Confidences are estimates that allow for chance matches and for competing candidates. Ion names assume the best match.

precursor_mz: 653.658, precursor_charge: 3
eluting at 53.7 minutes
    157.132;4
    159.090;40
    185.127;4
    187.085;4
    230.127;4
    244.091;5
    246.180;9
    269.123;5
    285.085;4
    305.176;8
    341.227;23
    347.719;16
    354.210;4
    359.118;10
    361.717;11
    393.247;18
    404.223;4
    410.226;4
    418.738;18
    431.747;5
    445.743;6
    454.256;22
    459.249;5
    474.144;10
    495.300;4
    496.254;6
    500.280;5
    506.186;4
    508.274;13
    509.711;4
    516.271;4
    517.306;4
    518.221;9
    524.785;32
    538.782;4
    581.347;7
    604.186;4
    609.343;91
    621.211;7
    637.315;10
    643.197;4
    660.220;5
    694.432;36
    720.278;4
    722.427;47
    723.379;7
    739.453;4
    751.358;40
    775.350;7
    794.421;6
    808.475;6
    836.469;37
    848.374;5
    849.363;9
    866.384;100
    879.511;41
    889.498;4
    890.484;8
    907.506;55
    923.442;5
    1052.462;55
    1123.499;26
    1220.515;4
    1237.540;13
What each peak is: 157.13 a2+ | 159.09 imm(W) | 185.13 b2+ | 244.09 internal-NE | 246.18 y2+ | 269.12 internal-PGN | 305.18 b6++ | 341.23 b3+ | 359.12 internal-DNE | 361.72 b7++ | 393.25 y3+ | 410.23 b8-NH3++ | 418.74 b8++ | 445.74 b9-NH3++ | 454.26 b9++ | 474.14 internal-DNED | 495.30 b5+ | 506.19 internal-NEDF | 508.27 y4+ | 518.22 y8-NH3++ | 538.78 b10-NH3++ | 581.35 a6+ | 609.34 b6+ | 637.32 y5+ | 694.43 a7+ | 722.43 b7+ | 751.36 y6+ | 775.35 b14-NH3++ | 808.48 a8+ | 836.47 b8+ | 848.37 y7-H2O+ | 849.36 y7-NH3+ | 866.38 y7+ | 879.51 a9+ | 889.50 b9-H2O+ | 890.48 b9-NH3+ | 907.51 b9+ | 923.44 y16++ | 1052.46 y8+ | 1123.50 y9+ | 1220.52 y10-NH3+ | 1237.54 y10+
Candidates, best first:
  IARPGNINAWDNEDFVK | 0.99
Theoretical neutral mass: 1957.9646 Da | Bonds covered: 14 of 16 | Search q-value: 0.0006 | Neutral mass: 1957.952 Da | Peptide ends: one end was not made by the enzyme | Stretches of unproven order: P4-G5, V16-K17

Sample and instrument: Digest: trypsin. Acquisition details: instrument Orbitrap Fusion Lumos, fragmentation HCD.